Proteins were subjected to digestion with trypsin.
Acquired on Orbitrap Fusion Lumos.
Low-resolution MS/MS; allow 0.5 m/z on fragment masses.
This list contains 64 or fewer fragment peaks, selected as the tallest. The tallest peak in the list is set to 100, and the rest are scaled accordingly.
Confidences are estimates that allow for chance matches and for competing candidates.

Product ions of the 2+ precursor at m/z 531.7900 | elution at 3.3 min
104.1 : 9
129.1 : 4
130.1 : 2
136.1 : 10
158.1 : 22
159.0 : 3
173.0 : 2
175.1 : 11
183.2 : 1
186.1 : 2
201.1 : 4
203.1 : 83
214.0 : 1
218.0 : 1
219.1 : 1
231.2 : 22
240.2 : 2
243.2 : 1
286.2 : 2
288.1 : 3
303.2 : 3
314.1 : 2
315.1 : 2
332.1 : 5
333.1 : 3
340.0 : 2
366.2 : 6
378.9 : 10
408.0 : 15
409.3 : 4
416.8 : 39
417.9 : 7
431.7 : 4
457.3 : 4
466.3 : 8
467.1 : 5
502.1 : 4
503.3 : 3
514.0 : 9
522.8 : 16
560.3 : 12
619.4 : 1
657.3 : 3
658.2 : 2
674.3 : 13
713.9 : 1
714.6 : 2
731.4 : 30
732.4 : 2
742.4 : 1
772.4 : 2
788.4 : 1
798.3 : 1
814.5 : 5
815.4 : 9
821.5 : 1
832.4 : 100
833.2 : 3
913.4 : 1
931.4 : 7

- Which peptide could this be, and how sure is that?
  1. MVTGNGSLKR - very high

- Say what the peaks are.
  y8: 832.4
a2: 203.1
y8^2: 416.8
y7: 731.4
y1-17: 158.1
b2: 231.2
precursor-18^2: 522.8
y8-18^2: 408.0
y6: 674.3
y5: 560.3
y1: 175.1
y8-17: 815.4
y9^2: 466.3
y9: 931.4
y7^2: 366.2
y8-18: 814.5
b3: 332.1
y2: 303.2
y6-17: 657.3
b3-17: 315.1

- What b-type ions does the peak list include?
  b2 and b3.

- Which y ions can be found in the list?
  y1, y2, y5, y6, y7, y8 and y9.

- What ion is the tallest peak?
  m/z 832.4 is assigned as y8, that is, the last 8 residues (TGNGSLKR), charge 1+.